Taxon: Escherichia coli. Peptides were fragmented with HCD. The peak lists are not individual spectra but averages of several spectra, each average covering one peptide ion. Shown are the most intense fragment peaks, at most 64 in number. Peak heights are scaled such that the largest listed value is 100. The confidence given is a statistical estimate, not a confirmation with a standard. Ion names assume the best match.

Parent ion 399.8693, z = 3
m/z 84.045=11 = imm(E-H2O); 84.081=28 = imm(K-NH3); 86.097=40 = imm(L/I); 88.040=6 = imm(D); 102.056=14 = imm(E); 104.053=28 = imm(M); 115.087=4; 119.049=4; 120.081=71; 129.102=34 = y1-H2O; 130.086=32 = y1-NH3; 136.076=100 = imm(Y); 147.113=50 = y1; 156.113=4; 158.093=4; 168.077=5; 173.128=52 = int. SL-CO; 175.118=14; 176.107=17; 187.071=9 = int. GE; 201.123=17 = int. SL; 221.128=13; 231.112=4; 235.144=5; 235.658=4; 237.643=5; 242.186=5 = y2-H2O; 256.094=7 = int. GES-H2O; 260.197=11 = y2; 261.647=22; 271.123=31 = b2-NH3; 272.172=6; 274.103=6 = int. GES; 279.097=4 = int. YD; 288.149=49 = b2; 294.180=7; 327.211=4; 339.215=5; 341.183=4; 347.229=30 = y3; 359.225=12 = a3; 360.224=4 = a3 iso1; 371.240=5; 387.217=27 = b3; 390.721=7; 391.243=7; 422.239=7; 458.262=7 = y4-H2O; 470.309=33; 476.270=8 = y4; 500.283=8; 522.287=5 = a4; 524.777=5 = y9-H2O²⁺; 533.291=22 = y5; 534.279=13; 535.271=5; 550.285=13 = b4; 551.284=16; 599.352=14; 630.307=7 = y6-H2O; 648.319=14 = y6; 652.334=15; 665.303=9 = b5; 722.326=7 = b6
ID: MRVYDGESLK (prob. 0.99)
PTMs: none
Elemental formula: C51H84N14O17S
Explained intensity: 68%
Source protein: Serine/threonine kinase YeaG (yeaG, P0ACY3)
Species: Escherichia coli
Stretches of unproven order: M1-R2